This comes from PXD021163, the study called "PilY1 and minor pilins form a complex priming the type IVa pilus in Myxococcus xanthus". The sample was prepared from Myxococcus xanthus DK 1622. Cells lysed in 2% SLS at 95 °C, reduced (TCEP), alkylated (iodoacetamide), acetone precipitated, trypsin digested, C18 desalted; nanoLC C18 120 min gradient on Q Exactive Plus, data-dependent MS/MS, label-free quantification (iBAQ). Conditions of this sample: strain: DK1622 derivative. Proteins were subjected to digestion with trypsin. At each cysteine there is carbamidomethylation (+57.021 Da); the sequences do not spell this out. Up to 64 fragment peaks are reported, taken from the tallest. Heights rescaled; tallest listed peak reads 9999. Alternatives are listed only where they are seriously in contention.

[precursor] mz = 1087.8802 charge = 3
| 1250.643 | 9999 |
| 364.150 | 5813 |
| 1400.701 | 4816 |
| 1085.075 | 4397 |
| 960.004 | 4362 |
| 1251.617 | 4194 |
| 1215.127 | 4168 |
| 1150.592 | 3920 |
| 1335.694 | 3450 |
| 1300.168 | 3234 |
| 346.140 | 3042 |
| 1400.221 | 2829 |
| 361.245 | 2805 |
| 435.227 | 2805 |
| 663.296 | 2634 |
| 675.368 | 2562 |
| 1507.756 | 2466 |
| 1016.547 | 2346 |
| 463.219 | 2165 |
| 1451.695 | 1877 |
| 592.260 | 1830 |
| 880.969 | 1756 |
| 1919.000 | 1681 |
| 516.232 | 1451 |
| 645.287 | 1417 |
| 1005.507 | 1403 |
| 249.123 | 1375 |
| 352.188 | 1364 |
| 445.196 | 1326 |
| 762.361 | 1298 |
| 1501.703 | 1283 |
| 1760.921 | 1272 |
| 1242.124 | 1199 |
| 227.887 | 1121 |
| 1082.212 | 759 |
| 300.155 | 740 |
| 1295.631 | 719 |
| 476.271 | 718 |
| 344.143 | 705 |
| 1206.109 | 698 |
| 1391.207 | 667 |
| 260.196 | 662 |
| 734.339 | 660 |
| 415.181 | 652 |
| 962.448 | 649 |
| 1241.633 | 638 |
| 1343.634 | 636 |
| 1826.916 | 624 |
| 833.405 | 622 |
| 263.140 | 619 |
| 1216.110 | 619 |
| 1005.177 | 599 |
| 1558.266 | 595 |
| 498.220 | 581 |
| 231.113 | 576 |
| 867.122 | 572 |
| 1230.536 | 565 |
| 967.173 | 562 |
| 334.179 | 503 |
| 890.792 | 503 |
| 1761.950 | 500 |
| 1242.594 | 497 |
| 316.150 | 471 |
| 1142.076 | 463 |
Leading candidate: FTDVEAVAEMHLGTPLVRPFNFDQADTLK - 99%
Modified residues: none
Molecular formula: C147H225N37O45S
Theoretical neutral mass: 3260.6176 Da
Precursor mass error: +0.4 ppm
Share of listed intensity explained: 79%
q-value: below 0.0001
Source protein: OmpA domain protein (MXAN_2090, Q1DAK4)
Location: 251-279
Taxon: Myxococcus xanthus
Order taken from the database: F1-T2, G13-T14, P15-R18, P19-D23, Q24-A25
Identified fragments:
| 1250.643 | 9999 | <y22^2>
| 364.150 | 5813 | <b3>
| 1400.701 | 4816 | <n/a>
| 1085.075 | 4397 | <y19^2>
| 960.004 | 4362 | <y17^2>
| 1251.617 | 4194 | <n/a>
| 1215.127 | 4168 | <y21^2>
| 1150.592 | 3920 | <y20^2>
| 1335.694 | 3450 | <y24^2>
| 1300.168 | 3234 | <y23^2>
| 346.140 | 3042 | <b3-18>
| 1400.221 | 2829 | <y25^2>
| 361.245 | 2805 | <y3>
| 435.227 | 2805 | <a4>
| 663.296 | 2634 | <b6>
| 675.368 | 2562 | <y6>
| 1507.756 | 2466 | <n/a>
| 1016.547 | 2346 | <y18^2>
| 463.219 | 2165 | <b4>
| 1451.695 | 1877 | <n/a>
| 592.260 | 1830 | <b5>
| 880.969 | 1756 | <y15^2>
| 1919.000 | 1681 | <y17>
| 516.232 | 1451 | <n/a>
| 645.287 | 1417 | <b6-18>
| 1005.507 | 1403 | <y27^3 13C>
| 249.123 | 1375 | <b2>
| 352.188 | 1364 | <n/a>
| 445.196 | 1326 | <int(TDVE)>
| 762.361 | 1298 | <b7>
| 1501.703 | 1283 | <b14>
| 1760.921 | 1272 | <y15>
| 1242.124 | 1199 | <y22-17^2>
| 227.887 | 1121 | <n/a>
| 1082.212 | 759 | <parent-17^3>
| 300.155 | 740 | <int(VEA)>
| 1295.631 | 719 | <y11>
| 476.271 | 718 | <y4>
| 344.143 | 705 | <int(DVE)>
| 1206.109 | 698 | <y21-18^2>
| 1391.207 | 667 | <y25-18^2>
| 260.196 | 662 | <y2>
| 734.339 | 660 | <n/a>
| 415.181 | 652 | <int(DVEA)>
| 962.448 | 649 | <b9>
| 1241.633 | 638 | <y22-18^2>
| 1343.634 | 636 | <b12>
| 1826.916 | 624 | <n/a>
| 833.405 | 622 | <b8>
| 263.140 | 619 | <n/a>
| 1216.110 | 619 | <n/a>
| 1005.177 | 599 | <y27^3>
| 1558.266 | 595 | <b28^2>
| 498.220 | 581 | <n/a>
| 231.113 | 576 | <b2-18>
| 867.122 | 572 | <n/a>
| 1230.536 | 565 | <b11>
| 967.173 | 562 | <n/a>
| 334.179 | 503 | <n/a>
| 890.792 | 503 | <n/a>
| 1761.950 | 500 | <n/a>
| 1242.594 | 497 | <n/a>
| 316.150 | 471 | <int(TDV)>
| 1142.076 | 463 | <y20-17^2>